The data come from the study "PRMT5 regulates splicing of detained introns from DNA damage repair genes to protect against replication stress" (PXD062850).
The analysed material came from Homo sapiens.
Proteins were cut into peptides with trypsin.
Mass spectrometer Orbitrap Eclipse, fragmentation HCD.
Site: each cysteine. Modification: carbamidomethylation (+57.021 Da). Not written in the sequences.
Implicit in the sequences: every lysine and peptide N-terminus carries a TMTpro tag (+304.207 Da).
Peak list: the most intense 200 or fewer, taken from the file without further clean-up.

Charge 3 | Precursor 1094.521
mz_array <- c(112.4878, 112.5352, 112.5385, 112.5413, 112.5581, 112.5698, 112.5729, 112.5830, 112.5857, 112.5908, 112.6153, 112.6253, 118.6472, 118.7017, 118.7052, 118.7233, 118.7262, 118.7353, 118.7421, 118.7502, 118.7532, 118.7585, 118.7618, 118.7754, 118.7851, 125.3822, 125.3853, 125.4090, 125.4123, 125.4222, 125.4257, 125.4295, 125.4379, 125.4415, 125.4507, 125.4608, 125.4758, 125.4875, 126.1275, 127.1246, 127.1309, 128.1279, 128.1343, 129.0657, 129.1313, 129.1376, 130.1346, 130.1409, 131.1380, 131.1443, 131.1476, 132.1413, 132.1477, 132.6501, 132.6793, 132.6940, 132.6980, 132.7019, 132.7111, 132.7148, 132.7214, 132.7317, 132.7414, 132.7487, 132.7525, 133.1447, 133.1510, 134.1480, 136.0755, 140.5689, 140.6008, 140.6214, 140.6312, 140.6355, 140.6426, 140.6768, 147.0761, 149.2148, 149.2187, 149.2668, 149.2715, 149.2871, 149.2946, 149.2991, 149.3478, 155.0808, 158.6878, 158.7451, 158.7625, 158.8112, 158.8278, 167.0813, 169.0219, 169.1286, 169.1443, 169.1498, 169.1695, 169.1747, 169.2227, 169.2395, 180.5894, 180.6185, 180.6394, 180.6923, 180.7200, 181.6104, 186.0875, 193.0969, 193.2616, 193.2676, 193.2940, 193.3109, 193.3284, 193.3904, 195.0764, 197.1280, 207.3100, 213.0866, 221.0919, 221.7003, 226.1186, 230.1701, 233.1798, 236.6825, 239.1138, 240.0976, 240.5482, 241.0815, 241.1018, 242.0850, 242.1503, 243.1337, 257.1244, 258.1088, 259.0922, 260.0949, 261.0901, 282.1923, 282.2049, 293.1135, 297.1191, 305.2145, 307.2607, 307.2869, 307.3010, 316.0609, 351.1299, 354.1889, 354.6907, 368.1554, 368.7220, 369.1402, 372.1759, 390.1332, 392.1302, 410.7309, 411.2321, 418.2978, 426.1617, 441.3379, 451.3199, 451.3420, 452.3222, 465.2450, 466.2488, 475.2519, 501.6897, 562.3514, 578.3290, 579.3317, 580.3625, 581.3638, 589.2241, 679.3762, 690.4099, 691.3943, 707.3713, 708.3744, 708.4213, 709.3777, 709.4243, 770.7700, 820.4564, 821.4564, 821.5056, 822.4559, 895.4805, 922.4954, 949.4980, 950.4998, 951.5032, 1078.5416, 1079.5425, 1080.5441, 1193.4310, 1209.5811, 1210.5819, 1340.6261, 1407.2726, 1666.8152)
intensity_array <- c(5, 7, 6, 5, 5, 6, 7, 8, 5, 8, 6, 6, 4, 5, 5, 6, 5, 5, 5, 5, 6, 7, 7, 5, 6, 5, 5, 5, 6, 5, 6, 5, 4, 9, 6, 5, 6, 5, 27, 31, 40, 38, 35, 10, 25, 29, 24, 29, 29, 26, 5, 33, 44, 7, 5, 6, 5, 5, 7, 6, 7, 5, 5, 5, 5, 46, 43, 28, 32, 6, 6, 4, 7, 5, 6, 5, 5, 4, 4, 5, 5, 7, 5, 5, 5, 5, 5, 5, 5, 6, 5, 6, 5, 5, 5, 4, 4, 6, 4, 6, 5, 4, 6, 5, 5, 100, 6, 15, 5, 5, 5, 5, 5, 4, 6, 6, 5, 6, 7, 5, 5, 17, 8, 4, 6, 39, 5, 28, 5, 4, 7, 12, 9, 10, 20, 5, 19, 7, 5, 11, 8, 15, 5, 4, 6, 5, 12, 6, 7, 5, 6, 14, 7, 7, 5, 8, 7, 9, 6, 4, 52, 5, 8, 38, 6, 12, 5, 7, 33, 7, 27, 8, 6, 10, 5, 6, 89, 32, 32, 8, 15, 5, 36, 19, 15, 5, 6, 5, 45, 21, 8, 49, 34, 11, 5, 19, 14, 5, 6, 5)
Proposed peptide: CLELEEMMEEQGYEEQQIQEK
Match probability: 99%
PTMs: only the fixed ones
Molecular formula: C126[13C]14H223N29[15N]4O50S3
Matched intensity: 63%
Bonds covered: 12 of 20
Protein: Serine/arginine repetitive matrix protein 2 (SRRM2, Q9UQ35)
Position in protein: 70-90
Order not fixed by the main ion series: E9-Q17
Identified fragments: reporter = 126.1275, reporter = 127.1246, reporter = 127.1309, reporter = 128.1279, reporter = 128.1343, reporter = 129.1313, reporter = 129.1376, reporter = 130.1346, reporter = 130.1409, reporter = 131.1380, reporter = 131.1443, reporter = 131.1476, reporter = 132.1413, reporter = 132.1477, reporter = 133.1447, reporter = 133.1510, reporter = 134.1480, imm(Y) = 136.0755, internal QG = 186.0875, internal GY-CO = 193.0969, internal GY = 221.0919, internal EQ-H2O = 240.0976, internal EE-H2O = 241.0815, internal EQ-H2O iso1 = 241.1018, internal EE-H2O iso1 = 242.0850, internal QI = 242.1503, internal LE = 243.1337, internal QQ = 257.1244, internal EQ = 258.1088, internal EE = 259.0922, internal EE iso1 = 260.0949, internal EM = 261.0901, internal YE = 293.1135, cleaved tag = 305.2145, internal ELE = 372.1759, internal EEM = 390.1332, internal EMM = 392.1302, y1 = 451.3199, y1 iso1 = 452.3222, b1 = 465.2450, b1 iso1 = 466.2488, y2-H2O = 562.3514, b2 = 578.3290, b2 iso1 = 579.3317, y2 = 580.3625, y2 iso1 = 581.3638, a3 = 679.3762, y3-H2O = 690.4099, y3-NH3 = 691.3943, b3 = 707.3713, b3 iso1 = 708.3744, y3 = 708.4213, b3 iso2 = 709.3777, y3 iso1 = 709.4243, b4 = 820.4564, b4 iso1 = 821.4564, y4 = 821.5056, b4 iso2 = 822.4559, b5 = 949.4980, b5 iso1 = 950.4998, b5 iso2 = 951.5032, b6 = 1078.5416, b6 iso1 = 1079.5425, b6 iso2 = 1080.5441, b7 = 1209.5811, b7 iso1 = 1210.5819, b8 = 1340.6261, y11-NH3 = 1666.8152